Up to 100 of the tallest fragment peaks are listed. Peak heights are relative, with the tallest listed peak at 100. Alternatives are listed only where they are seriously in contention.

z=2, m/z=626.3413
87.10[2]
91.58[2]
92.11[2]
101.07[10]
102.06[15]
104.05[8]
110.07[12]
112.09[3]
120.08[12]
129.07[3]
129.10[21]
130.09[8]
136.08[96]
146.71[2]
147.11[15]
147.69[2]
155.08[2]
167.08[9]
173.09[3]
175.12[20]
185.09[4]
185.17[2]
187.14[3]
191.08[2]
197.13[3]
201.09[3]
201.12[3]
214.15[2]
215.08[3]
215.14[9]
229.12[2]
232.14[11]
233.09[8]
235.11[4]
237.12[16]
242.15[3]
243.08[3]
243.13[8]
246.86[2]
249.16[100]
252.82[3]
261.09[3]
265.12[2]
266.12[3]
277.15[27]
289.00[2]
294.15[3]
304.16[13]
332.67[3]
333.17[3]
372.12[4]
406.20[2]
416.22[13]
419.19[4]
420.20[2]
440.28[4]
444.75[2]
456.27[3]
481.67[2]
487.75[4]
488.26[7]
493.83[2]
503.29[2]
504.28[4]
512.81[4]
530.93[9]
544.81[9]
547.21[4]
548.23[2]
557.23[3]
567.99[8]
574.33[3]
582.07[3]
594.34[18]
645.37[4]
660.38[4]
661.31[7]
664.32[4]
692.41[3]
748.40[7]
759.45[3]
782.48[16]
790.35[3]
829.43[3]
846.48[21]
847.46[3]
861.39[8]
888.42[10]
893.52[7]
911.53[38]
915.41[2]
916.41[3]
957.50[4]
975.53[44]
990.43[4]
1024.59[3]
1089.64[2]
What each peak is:
147.11	y1 +K
294.15	y2 +M[Oxidation]
504.28	y4 +PL
660.38	y5 +R
759.45	y6 +V
846.48	y7 +S
975.53	y8 +E
488.26	y8++
544.81	y9++ +L
277.15	b2 +YL
406.20	b3 +E
748.40	b6 +SVR
129.10	y1-H2O
130.09	y1-NH3
440.28	y4-CH4SO
782.48	y7-CH4SO
911.53	y8-CH4SO
957.50	y8-H2O
456.27	y8-CH4SO++
512.81	y9-CH4SO++
249.16	a2
594.34	precursor-CH4SO++
215.14	internal LE-CO
243.13	internal LE
102.06	imm E
104.05	imm M
112.09	imm R-NH3
136.08	imm Y
Proposed peptide: YLESVRPLM[Oxidation]K
Certainty: 99%
PTMs: oxidation on M9
Calculated monoisotopic mass: 1250.6693 Da
Precursor mass error: -1.0 ppm
Explained intensity: 61%
Bond coverage: 8 of 9
Taxon: Mus musculus
Order not shown by the fragments: P7-L8

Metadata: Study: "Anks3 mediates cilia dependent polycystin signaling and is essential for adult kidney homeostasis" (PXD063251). Organism of origin: Mus musculus. Sample details: strain: Pkd1 flox/flox; Pax8rtTA; TetOCre; material: primary kidney cell culture; extract: anti-Anks3 immunoprecipitate, 75 kDa gel band. Protease: trypsin. Tandem mass spectra were obtained on Q Exactive Plus.